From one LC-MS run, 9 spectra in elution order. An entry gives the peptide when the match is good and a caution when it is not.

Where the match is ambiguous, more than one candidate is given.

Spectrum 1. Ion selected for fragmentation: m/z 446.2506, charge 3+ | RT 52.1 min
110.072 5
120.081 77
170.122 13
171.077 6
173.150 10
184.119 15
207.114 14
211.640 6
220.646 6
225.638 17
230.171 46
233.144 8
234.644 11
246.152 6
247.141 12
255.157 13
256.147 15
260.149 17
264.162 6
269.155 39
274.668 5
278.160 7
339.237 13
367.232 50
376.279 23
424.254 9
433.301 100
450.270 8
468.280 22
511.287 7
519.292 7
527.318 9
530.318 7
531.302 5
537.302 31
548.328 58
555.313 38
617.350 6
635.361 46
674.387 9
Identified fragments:
y1 +K(+229.16)	376.279
y2 +G	433.301
y3 +N(+0.98)	548.328
y3^2	274.668
y4 +S	635.361
b1 +(+229.16)-H	367.232
b1^2	184.119
b2 +T	468.280
b2^2	234.644
b3 +S	555.313
b3^2	278.160
y3-H2O	530.318
y3-NH3	531.302
y4-H2O	617.350
b2-H2O	450.270
b2-H2O^2	225.638
b3-H2O	537.302
b3-H2O^2	269.155
a1	339.237
a3	527.318
imm(H)	110.072
imm(F)	120.081
cleaved tag	230.171
Peptide: (+229.16)-HTSFSN(+0.98)GK(+229.16)
Estimated confidence: 99%
Modified residues: a TMT 6/10/11-plex tag on the N-terminus, deamidation on N6 and a TMT 6/10/11-plex tag on K8 | Share of listed intensity explained: 79% | Cleavages seen: 7 of 7 | Order not shown by the fragments: none

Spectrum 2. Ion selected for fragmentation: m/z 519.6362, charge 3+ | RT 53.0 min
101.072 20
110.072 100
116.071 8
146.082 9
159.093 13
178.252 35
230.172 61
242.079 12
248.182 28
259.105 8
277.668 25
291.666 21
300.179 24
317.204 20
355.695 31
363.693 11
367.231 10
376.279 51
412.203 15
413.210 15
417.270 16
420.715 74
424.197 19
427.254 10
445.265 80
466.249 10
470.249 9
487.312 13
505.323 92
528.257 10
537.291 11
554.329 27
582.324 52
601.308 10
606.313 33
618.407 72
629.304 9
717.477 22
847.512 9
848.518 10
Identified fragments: none made
Peptide: no peptide assigned

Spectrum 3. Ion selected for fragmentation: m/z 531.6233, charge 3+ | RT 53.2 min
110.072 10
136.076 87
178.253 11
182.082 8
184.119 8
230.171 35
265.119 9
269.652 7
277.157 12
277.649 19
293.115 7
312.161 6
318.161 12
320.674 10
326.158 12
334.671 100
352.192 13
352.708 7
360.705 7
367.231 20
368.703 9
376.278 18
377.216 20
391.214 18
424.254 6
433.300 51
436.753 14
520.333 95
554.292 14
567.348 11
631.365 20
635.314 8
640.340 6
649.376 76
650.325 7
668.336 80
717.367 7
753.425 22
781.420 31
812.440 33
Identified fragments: none made
Peptide: no confident match

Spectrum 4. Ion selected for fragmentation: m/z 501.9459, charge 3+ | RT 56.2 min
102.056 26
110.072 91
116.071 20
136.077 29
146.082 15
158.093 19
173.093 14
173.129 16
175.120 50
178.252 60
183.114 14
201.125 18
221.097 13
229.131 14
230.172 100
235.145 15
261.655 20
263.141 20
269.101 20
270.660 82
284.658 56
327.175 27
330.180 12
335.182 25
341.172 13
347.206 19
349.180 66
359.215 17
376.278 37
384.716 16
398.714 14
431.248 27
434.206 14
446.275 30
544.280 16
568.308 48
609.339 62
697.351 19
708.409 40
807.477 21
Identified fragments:
y1 +R	175.120
y3 +TA	347.206
y4 +V	446.275
y5 +Y	609.339
y6 +V	708.409
y7 +V	807.477
b3 +(+229.16)-QGH(+15.99)	568.308
b3^2	284.658
b4 +E	697.351
b4^2	349.180
b5^2 +V	398.714
y1-NH3	158.093
y2-NH3	229.131
y3-NH3	330.180
TA internal	173.093
VT-CO internal	173.129
VT-H2O internal	183.114
VT internal	201.125
VY-CO internal	235.145
VY internal	263.141
imm(E)	102.056
imm(H)	110.072
imm(Y)	136.077
cleaved tag	230.172
Peptide: (+229.16)-QGH(+15.99)EVVYVTAR
Estimated confidence: 35%

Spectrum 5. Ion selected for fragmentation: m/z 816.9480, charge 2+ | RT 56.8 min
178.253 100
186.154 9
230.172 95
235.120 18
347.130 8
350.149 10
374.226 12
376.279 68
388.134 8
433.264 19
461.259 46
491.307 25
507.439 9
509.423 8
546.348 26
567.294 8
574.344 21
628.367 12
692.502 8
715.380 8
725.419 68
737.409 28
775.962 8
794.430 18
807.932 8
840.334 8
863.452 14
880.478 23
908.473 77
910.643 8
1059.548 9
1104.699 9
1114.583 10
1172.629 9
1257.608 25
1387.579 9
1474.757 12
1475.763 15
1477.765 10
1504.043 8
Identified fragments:
y1 +K(+229.16)	376.279
y2 +D	491.307
y3 +H	628.367
y4 +P	725.419
y7 +YGN	1059.548
y8 +L	1172.629
b2 +(+229.16)-SG	374.226
b3 +S	461.259
b4 +L	574.344
b5 +Y	737.409
b6 +G	794.430
b7 +N	908.473
b10 +PHD	1257.608
a3	433.264
a4	546.348
a7	880.478
PH internal	235.120
PHD internal	350.149
cleaved tag	230.172
Peptide: (+229.16)-SGSLYGNPHDK(+229.16)
Estimated confidence: 99%
Modified residues: a TMT 6/10/11-plex tag on the N-terminus and a TMT 6/10/11-plex tag on K11 | Share of listed intensity explained: 68% | Cleavages seen: 9 of 10 | Peptide ends: one end was not made by the enzyme | Order not shown by the fragments: S1-G2

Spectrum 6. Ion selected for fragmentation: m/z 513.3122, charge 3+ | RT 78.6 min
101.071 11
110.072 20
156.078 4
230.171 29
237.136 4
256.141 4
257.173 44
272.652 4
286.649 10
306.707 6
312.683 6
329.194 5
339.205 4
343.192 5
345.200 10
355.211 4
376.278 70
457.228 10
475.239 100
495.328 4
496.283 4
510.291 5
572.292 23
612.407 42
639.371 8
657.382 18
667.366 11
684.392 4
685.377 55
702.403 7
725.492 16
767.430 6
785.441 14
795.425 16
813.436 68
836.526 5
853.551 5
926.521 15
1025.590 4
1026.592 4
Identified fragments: none made
Peptide: no reliable match

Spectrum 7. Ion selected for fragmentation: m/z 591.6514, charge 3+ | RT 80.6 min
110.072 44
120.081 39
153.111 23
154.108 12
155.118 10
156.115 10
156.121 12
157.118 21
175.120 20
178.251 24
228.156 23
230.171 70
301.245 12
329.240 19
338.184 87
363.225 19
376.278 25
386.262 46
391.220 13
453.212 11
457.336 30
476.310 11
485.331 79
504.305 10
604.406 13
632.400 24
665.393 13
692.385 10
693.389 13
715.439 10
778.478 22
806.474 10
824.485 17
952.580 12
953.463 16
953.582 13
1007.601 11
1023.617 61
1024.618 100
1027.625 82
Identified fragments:
y1 +R	175.120
y2 +Y	338.184
y3 +D	453.212
y7	953.463
b1 +(+229.16)-V	329.240
b2 +G	386.262
b3 +V	485.331
b4 +F	632.400
b5-H2O	715.439
a1	301.245
a3	457.336
a4	604.406
imm(H)	110.072
imm(F)	120.081
cleaved tag	230.171
Peptide: (+229.16)-VGVFTSPH(+15.99)LHDYR
Estimated confidence: 25%
Other possibilities: (+229.16)-VGVFTSPHLH(+15.99)DYR, probability 25%; (+229.16)-VGVFTSP(+15.99)HLHDYR, probability 25%
The site of the modification is ambiguous.

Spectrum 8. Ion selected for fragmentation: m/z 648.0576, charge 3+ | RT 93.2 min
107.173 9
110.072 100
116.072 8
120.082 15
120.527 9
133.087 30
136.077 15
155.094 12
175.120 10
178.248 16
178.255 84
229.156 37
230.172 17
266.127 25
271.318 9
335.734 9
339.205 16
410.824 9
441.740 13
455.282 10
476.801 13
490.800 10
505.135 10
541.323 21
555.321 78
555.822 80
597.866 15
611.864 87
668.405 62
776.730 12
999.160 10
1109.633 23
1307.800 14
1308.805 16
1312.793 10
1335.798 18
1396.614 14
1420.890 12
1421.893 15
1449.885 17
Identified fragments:
y2 +PL	229.156
b6^2	455.282
b7^2 +A	490.800
b8 +E	1109.633
b8^2	555.321
b9^2 +I	611.864
b10 +L	1335.798
b10^2	668.405
y3-H2O	339.205
a10	1307.800
HQ internal	266.127
imm(H)	110.072
cleaved tag	230.172
b8^2+i	555.822
a10+i	1308.805
Peptide: (+229.16)-RQALPNAEILIHQPL
Estimated confidence: 80%

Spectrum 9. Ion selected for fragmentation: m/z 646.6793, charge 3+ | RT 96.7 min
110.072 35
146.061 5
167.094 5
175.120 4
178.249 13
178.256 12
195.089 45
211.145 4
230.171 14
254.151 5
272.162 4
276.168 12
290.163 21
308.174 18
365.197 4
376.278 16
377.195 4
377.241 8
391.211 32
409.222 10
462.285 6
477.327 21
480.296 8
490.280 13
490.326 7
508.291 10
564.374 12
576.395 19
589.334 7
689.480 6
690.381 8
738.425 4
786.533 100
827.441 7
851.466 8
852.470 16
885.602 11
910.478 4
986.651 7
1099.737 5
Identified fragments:
y1 +R	175.120
y2 +T	276.168
y5 +LAE	589.334
y6 +T	690.381
y7 +H	827.441
b1 +(+229.16)-F	377.241
b2 +I	490.326
b5 +GW(+3.99)N	851.466
y8-CH4SO	910.478
imm(H)	110.072
cleaved tag	230.171
Peptide: (+229.16)-FIGW(+3.99)NLM(+15.99)HTLAETR
Estimated confidence: 70%

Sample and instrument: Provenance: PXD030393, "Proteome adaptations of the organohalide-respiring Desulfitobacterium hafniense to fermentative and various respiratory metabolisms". Taxon: Desulfitobacterium hafniense DCB-2. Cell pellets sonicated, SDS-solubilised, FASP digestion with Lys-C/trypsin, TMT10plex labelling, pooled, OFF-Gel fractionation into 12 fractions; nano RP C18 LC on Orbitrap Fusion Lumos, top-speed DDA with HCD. Experimental condition: strain: DCB-2; material: cells; extract: OFF-Gel peptide fraction; fraction: 09. Peptides were generated by digestion with trypsin. Fragmentation by HCD; spectra measured on Orbitrap Fusion Lumos.